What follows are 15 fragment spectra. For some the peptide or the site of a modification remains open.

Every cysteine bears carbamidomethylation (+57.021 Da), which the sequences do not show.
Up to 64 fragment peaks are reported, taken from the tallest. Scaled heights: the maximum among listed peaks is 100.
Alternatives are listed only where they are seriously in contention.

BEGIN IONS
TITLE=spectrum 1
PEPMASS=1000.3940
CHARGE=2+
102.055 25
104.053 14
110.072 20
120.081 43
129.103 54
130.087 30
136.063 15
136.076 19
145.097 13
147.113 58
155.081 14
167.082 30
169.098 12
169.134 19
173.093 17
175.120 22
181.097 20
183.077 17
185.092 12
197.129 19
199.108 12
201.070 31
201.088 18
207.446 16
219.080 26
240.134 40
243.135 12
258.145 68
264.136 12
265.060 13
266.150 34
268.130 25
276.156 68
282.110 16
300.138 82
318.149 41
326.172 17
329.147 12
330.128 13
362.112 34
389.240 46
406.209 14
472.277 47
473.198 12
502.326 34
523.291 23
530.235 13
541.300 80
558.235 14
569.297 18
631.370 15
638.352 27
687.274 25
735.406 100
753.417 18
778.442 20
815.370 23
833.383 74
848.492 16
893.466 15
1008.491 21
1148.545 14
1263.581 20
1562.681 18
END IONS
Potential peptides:
1. ATPS(ph)TTDS(ph)ADDFELLEK: 40%
2. ATPST(ph)TDS(ph)ADDFELLEK: 35%
3. AT(ph)PSTTDS(ph)ADDFELLEK: 10%
4. ATPSTT(ph)DS(ph)ADDFELLEK: 10%
The site of the modification is ambiguous.
Protein match: DnaJ domain-containing protein (NCU02490, Q7SG74)
Fragment ions (first sequence):
276.156 → y2
258.145 → y2-H2O
147.113 → y1
129.103 → y1-H2O
389.240 → y3
120.081 → imm F
502.326 → y4
130.087 → y1-NH3
102.055 → imm E
1008.491 → y8
1263.581 → y11-H3PO4
778.442 → y6
173.093 → b2
893.466 → y7
631.370 → y5
1148.545 → y10-H3PO4
155.081 → b2-H2O
145.097 → a2

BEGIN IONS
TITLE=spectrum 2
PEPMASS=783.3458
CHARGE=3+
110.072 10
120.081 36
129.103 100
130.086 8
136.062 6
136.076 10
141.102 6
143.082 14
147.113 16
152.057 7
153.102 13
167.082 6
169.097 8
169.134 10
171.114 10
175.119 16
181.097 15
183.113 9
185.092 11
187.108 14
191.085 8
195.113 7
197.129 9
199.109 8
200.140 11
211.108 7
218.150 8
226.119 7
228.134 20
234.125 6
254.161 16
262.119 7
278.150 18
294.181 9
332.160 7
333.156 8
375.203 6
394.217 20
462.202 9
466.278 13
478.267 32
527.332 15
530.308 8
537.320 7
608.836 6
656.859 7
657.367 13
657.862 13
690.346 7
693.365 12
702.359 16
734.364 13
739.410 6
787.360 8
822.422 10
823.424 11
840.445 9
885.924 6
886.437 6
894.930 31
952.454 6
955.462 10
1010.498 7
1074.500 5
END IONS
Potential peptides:
1. ETNAT(ph)PPMSPTSVDFYLQNR: 45%
2. ETNATPPMS(ph)PTSVDFYLQNR: 25%
3. ETNATPPMSPTS(ph)VDFYLQNR: 10%
4. ET(ph)NATPPMSPTSVDFYLQNR: 5%
The site of the modification is ambiguous.
Protein match: Uncharacterized protein (NCU09787, Q7S5T4)
Fragment ions (first sequence):
120.081 → imm F
175.119 → y1
693.365 → y5
823.424 → y6-NH3
136.076 → imm Y
955.462 → y7
840.445 → y6
530.308 → y4
1010.498 → y18-H3PO4²⁺

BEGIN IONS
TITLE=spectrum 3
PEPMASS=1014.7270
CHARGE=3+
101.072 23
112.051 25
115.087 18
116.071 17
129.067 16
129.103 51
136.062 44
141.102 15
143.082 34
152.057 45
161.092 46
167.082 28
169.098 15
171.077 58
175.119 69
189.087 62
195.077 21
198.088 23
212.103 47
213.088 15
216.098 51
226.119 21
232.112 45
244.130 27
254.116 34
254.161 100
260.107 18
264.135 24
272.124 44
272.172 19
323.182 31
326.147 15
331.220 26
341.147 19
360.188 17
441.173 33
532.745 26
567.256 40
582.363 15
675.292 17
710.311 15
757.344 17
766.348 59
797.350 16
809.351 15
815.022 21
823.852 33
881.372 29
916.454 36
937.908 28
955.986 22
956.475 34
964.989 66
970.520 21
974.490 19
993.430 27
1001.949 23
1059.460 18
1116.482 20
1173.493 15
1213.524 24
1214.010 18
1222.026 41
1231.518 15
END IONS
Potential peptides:
1. TSTNPNNDQLDDLS(ph)TDS(ph)SEEMGAERR: 30%
2. TST(ph)NPNNDQLDDLSTDS(ph)SEEMGAERR: 15%
3. TSTNPNNDQLDDLS(ph)TDSS(ph)EEMGAERR: 10%
4. TS(ph)TNPNNDQLDDLSTDS(ph)SEEMGAERR: 10%
The site of the modification is ambiguous.
Fragment ions (first sequence):
175.119 → y1
189.087 → b2
171.077 → b2-H2O
161.092 → a2
272.124 → b3-H2O
567.256 → y10-H3PO4²⁺
441.173 → internal PNND
331.220 → y2
532.745 → y9²⁺
101.072 → imm Q
260.107 → internal MGA
675.292 → y12-H3PO4²⁺
360.188 → y6²⁺
326.147 → internal NPN

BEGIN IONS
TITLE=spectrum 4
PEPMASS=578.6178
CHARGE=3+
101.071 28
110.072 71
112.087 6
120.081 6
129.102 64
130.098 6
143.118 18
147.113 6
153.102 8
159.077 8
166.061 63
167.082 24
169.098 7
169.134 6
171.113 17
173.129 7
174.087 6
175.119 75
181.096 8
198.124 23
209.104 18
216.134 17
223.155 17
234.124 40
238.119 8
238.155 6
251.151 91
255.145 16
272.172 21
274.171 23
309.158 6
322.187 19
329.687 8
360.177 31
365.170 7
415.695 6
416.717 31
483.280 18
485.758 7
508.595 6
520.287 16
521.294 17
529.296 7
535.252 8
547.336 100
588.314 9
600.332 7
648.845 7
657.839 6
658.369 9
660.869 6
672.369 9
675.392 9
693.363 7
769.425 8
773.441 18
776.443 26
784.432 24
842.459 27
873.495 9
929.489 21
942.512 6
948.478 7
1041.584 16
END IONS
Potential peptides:
1. IHADGTVS(ph)PTQPFKR: 99%
Protein match: Glycerol-3-phosphate O-acyltransferase (NCU05985, Q7S211)
Fragment ions:
547.336 → y4
251.151 → b2
175.119 → y1
110.072 → imm H
101.071 → imm Q
776.443 → y6
274.171 → y4²⁺
322.187 → b3
209.104 → internal HA
223.155 → a2
521.294 → y9-H3PO4²⁺
1041.584 → y9-H3PO4
873.495 → y7
675.392 → y5
658.369 → y5-NH3
329.687 → y5-NH3²⁺
159.077 → internal GT
600.332 → y11-H3PO4²⁺
693.363 → y13-H3PO4²⁺
657.839 → y12-H3PO4²⁺
942.512 → y8-H3PO4
112.087 → imm R-NH3
120.081 → imm F

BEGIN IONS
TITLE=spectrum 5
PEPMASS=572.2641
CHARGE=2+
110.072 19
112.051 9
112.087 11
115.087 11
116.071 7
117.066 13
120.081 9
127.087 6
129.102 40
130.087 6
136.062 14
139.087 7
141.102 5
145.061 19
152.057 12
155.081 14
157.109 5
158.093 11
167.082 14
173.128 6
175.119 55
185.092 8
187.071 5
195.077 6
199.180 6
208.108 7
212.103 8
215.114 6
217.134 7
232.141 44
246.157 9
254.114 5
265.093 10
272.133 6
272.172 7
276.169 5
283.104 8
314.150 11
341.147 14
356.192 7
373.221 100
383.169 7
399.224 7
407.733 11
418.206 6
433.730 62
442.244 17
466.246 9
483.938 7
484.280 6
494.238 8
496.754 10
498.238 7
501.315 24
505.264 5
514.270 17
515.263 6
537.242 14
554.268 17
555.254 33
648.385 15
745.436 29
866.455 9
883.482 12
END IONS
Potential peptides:
1. GSSS(ph)PFKPTR: 95%
Protein match: Protein sip-5 (sip-5, Q7S6X4)
Fragment ions:
373.221 → y3
175.119 → y1
745.436 → y6
501.315 → y4
145.061 → b2
648.385 → y5
117.066 → a2
112.087 → imm R-NH3
407.733 → y7-H3PO4²⁺
158.093 → y1-NH3
120.081 → imm F
356.192 → y3-NH3
157.109 → y1-H2O
276.169 → y2

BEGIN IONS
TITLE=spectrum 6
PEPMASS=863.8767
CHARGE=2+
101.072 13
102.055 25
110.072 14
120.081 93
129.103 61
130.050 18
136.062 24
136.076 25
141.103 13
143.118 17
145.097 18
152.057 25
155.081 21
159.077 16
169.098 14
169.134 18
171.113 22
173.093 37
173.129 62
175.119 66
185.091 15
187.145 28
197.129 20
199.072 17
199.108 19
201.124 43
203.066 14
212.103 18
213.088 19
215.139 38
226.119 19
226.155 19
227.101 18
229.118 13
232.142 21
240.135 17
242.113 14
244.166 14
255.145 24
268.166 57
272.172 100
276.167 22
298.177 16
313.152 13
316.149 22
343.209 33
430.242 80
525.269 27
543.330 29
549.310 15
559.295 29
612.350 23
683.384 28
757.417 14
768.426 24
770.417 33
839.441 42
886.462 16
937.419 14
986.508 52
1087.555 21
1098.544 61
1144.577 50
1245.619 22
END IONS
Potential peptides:
1. ATLTGTFS(ph)SAS(ph)ISAPR: 55%
2. ATLT(ph)GTFSSAS(ph)ISAPR: 25%
3. ATLTGT(ph)FSSAS(ph)ISAPR: 15%
The site of the modification is ambiguous.
Protein match: 18S rRNA aminocarboxypropyltransferase (TSR3, Q7S5I3)
Fragment ions (first sequence):
272.172 → y2
120.081 → imm F
430.242 → y4
175.119 → y1
268.166 → b3-H2O
173.093 → b2
770.417 → y8-H3PO4
343.209 → y3
543.330 → y5
683.384 → y7-H3PO4
255.145 → y2-NH3
612.350 → y6-H3PO4
155.081 → b2-H2O
145.097 → a2
937.419 → y9-H3PO4

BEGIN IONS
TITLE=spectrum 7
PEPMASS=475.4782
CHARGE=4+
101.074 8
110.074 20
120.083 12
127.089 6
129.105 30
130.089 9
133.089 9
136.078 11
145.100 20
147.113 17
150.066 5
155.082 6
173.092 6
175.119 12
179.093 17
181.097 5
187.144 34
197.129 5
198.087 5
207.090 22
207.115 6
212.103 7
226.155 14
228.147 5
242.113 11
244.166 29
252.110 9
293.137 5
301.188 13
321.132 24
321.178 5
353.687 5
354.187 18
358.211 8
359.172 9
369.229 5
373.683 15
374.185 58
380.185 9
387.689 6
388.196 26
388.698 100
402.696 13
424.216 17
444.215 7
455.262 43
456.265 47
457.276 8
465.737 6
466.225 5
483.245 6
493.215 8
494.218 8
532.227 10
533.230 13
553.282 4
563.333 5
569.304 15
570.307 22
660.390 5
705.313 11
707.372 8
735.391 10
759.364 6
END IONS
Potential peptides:
1. RAS(ph)WLNDTSQPPPPPR: 60%
2. RASWLNDTS(ph)QPPPPPR: 15%
3. RASWLNDT(ph)SQPPPPPR: 15%
The site of the modification is ambiguous.
Protein match: PSP1 domain-containing protein (NCU01777, Q1K5Q2)
Fragment ions (first sequence):
175.119 → y1
483.245 → b4-H3PO4
228.147 → b2
660.390 → y6
563.333 → y5
369.229 → y3

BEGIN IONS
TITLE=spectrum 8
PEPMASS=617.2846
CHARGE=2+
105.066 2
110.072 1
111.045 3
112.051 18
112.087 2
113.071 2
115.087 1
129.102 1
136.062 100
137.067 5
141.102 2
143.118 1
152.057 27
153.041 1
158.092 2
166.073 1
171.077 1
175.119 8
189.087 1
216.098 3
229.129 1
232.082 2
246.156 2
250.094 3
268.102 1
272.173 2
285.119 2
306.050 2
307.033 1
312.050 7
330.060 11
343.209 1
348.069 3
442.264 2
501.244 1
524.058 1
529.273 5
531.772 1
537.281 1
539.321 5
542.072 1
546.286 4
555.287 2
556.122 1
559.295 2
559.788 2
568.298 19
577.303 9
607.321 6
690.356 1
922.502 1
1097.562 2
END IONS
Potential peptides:
1. TSTRT(ph)PTYAR: 90%
2. TST(ph)RTPTYAR: 5%
The site of the modification is ambiguous.
Protein match: RNA polymerase II degradation factor 1 (NCU07282, Q7S985)
Fragment ions (first sequence):
568.298 → p-H3PO4²⁺
175.119 → y1
607.321 → y5
529.273 → b5-H3PO4
158.092 → y1-NH3
246.156 → y2
112.087 → imm R-NH3
690.356 → y6-H3PO4
229.129 → y2-NH3
189.087 → b2
171.077 → b2-H2O

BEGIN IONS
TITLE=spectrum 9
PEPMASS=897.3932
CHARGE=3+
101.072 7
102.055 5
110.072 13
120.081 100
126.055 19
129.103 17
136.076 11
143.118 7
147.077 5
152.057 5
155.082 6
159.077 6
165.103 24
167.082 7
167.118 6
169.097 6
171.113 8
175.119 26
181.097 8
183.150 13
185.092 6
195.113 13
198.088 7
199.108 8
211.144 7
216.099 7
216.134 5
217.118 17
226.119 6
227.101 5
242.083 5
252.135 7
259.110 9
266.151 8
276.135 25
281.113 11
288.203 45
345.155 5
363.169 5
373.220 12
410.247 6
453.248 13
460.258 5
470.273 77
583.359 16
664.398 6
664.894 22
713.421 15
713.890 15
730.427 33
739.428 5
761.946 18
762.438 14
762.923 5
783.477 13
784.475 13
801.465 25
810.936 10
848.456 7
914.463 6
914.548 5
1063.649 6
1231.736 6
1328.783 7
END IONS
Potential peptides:
1. FQSAGQSKAS(ph)DDDDDELAFLPPTR: 40%
2. FQSAGQS(ph)KASDDDDDELAFLPPTR: 40%
3. FQS(ph)AGQSKASDDDDDELAFLPPTR: 5%
The site of the modification is ambiguous.
Protein match: Autophagy-related protein 29 (NCU02024, Q7SF40)
Fragment ions (first sequence):
120.081 → imm F
470.273 → y4
730.427 → y6
175.119 → y1
276.135 → b2
801.465 → y7
583.359 → y5
183.150 → internal LP-CO
195.113 → internal PP
453.248 → y4-NH3
373.220 → y3
259.110 → b2-NH3
171.113 → internal PT-CO
199.108 → internal PT
181.097 → internal PT-H2O
211.144 → internal LP
216.099 → internal QS
101.072 → imm Q
198.088 → internal QS-H2O
167.118 → internal PP-CO
159.077 → internal SA
102.055 → imm E
216.134 → internal SK
363.169 → b3
345.155 → b3-H2O
914.548 → y8

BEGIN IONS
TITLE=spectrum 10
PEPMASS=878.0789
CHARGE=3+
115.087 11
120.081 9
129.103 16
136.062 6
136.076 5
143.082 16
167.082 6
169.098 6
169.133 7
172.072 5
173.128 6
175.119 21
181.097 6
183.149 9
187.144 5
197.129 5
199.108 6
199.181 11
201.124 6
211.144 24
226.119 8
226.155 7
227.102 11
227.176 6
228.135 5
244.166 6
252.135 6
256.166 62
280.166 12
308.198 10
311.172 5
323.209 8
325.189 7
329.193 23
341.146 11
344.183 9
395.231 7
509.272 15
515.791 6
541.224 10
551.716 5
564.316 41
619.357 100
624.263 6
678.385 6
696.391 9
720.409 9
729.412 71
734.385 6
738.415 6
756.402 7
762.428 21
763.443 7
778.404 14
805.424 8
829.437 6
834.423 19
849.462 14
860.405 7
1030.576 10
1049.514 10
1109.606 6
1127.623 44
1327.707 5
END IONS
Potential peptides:
1. AALLNGDET(ph)PAGDAEPPKADPTFVR: 90%
Protein match: INO80 complex subunit B-like conserved region domain-containing protein (NCU01534, V5INN8)
Fragment ions:
619.357 → y5
256.166 → b3
1127.623 → y10
564.316 → y10²⁺
175.119 → y1
834.423 → y16²⁺
143.082 → b2
509.272 → internal PPKAD
115.087 → a2
227.102 → internal EP
199.181 → internal LL-CO
341.146 → internal PAGD
541.224 → internal PAGDAE
1030.576 → y9
120.081 → imm F
226.119 → internal PAG
323.209 → internal PPK
805.424 → y7
226.155 → internal PK
199.108 → internal PT
1109.606 → y10-H2O
515.791 → y9²⁺
169.098 → internal PA
227.176 → internal LL
181.097 → internal PT-H2O
734.385 → y6
228.135 → internal LN
172.072 → internal NG
1327.707 → y12

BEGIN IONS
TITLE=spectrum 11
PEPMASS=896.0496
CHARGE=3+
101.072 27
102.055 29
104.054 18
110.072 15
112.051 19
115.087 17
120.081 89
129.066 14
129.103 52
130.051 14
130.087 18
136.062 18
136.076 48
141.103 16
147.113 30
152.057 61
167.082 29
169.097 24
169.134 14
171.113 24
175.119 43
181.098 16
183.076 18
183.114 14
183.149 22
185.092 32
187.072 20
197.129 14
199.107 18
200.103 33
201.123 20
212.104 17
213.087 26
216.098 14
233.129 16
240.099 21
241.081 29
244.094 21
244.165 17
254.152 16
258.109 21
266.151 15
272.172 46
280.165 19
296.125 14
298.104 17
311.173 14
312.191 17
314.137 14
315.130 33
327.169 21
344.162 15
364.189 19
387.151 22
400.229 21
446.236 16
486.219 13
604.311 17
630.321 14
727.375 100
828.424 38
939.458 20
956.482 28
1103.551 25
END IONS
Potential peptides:
1. AQDPDTTMEGES(ph)QLFQTPTEQPR: 50%
2. AQDPDTT(ph)MEGESQLFQTPTEQPR: 20%
3. AQDPDT(ph)TMEGESQLFQTPTEQPR: 20%
The site of the modification is ambiguous.
Protein match: U3 snoRNA associated (NCU07551, Q7S2Z8)
Fragment ions (first sequence):
727.375 → y6
120.081 → imm F
272.172 → y2
175.119 → y1
828.424 → y7
315.130 → b3
200.103 → b2
102.055 → imm E
956.482 → y8
101.072 → imm Q
1103.551 → y9
400.229 → y3
327.169 → internal QTP
939.458 → y8-NH3
364.189 → y6²⁺
183.076 → b2-NH3
104.054 → imm M
298.104 → b3-NH3
630.321 → y5
296.125 → internal PDT-H2O
314.137 → internal PDT

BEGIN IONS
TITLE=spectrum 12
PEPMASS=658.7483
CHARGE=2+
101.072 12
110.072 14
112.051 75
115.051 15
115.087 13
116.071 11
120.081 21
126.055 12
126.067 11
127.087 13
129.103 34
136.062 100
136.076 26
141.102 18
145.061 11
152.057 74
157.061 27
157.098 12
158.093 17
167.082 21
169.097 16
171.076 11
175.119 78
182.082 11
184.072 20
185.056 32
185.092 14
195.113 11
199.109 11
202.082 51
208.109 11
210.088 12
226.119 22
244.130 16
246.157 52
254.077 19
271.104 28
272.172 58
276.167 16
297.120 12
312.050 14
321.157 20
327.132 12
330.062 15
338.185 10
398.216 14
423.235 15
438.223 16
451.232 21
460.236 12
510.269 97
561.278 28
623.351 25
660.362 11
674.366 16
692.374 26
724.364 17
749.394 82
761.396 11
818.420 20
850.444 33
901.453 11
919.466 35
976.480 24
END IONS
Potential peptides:
1. SNS(ph)TGS(ph)ISFTR: 95%
Protein match: VPS9 domain-containing protein (NCU02048, Q7SF30)
Fragment ions:
510.269 → y4
749.394 → y7-H3PO4
175.119 → y1
202.082 → b2
850.444 → y8-H3PO4
185.056 → b2-NH3
271.104 → b3-H3PO4
692.374 → y6-H3PO4
623.351 → y5
120.081 → imm F
184.072 → b2-H2O
158.093 → y1-NH3
276.167 → y2
423.235 → y3

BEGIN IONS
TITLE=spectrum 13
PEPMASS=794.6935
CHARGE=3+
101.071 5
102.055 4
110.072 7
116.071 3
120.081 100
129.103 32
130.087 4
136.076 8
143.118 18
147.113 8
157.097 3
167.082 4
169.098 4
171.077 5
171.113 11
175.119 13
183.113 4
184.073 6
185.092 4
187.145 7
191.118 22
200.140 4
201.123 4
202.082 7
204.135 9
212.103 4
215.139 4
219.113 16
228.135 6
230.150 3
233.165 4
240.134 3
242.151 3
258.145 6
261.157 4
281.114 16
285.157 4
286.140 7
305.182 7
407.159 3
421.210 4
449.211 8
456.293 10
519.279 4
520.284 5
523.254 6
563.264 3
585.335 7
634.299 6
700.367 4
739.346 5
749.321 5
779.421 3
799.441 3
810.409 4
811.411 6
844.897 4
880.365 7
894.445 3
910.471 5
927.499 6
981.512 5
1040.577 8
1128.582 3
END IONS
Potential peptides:
1. AFISTKPS(ph)FSNLQMDANGGMGK via the M+1 peak: 90%
Fragment ions:
120.081 → imm F
129.103 → y1-H2O
191.118 → a2
219.113 → b2
204.135 → y2
449.211 → y5
147.113 → y1
880.365 → y9
634.299 → y7
101.071 → imm Q
520.284 → b5
749.321 → y8
130.087 → y1-NH3
563.264 → y6

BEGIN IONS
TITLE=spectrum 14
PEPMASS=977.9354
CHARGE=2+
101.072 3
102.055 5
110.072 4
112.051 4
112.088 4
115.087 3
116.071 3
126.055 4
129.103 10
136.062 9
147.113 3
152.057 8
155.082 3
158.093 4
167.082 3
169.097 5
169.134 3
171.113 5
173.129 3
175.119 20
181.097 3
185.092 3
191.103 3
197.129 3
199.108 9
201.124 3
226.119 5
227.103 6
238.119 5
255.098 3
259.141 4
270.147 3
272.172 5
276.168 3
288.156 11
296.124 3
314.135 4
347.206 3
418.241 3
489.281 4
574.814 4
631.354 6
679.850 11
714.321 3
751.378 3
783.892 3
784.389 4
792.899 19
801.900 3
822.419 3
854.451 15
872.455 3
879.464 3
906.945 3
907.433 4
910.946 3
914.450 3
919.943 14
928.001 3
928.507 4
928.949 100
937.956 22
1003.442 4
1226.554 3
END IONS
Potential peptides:
1. (ac)-TEPESFNRPGS(ph)AAAAATR: 95%
Protein match: Uncharacterized protein (NCU02461, Q7S446)
Fragment ions:
928.949 → p-H3PO4²⁺
175.119 → y1
792.899 → y16-H3PO4²⁺
854.451 → y10-H3PO4
679.850 → y14-H3PO4²⁺
199.108 → internal EP-CO
227.103 → internal EP
631.354 → y7
102.055 → imm E
314.135 → internal PES
489.281 → y5
1003.442 → b8
158.093 → y1-NH3
259.141 → y2-NH3
112.088 → imm R-NH3
155.082 → internal PG
255.098 → b2-H2O
418.241 → y4
1226.554 → b11-H3PO4
116.071 → a1
296.124 → internal PES-H2O
276.168 → y2
347.206 → y3

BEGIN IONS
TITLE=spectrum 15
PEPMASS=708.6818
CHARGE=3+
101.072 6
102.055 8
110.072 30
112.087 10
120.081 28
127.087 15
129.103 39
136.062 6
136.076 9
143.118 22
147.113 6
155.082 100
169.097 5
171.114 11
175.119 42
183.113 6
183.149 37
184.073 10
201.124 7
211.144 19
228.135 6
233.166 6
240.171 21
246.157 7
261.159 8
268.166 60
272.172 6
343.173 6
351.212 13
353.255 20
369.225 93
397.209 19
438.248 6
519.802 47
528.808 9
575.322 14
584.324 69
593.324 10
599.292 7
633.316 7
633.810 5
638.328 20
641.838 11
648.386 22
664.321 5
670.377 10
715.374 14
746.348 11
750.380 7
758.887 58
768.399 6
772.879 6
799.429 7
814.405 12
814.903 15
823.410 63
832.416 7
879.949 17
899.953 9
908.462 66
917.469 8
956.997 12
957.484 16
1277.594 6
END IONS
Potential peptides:
1. LPGIESFDEPHRPLS(ph)PPR: 99%
Protein match: C2H2 transcription factor (NCU05064, Q7RXC0)
Fragment ions:
155.082 → internal PG
369.225 → y3
584.324 → y10-H3PO4²⁺
908.462 → y16-H3PO4²⁺
823.410 → y14-H3PO4²⁺
268.166 → b3
758.887 → y13-H3PO4²⁺
519.802 → y9-H3PO4²⁺
175.119 → y1
183.149 → a2
110.072 → imm H
120.081 → imm F
143.118 → internal GI-CO
648.386 → y6-H3PO4
240.171 → a3
211.144 → b2
397.209 → internal PGIE
879.949 → y15-H3PO4²⁺
127.087 → internal PG-CO
715.374 → y12-H3PO4²⁺
351.212 → y3-H2O
641.838 → y11-H3PO4²⁺
171.114 → internal GI
112.087 → imm R-NH3
102.055 → imm E
633.316 → y10²⁺
272.172 → y2
438.248 → y4-H3PO4

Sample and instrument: The material is from Neurospora crassa. Digestion was done with trypsin. These spectra were measured on Q Exactive.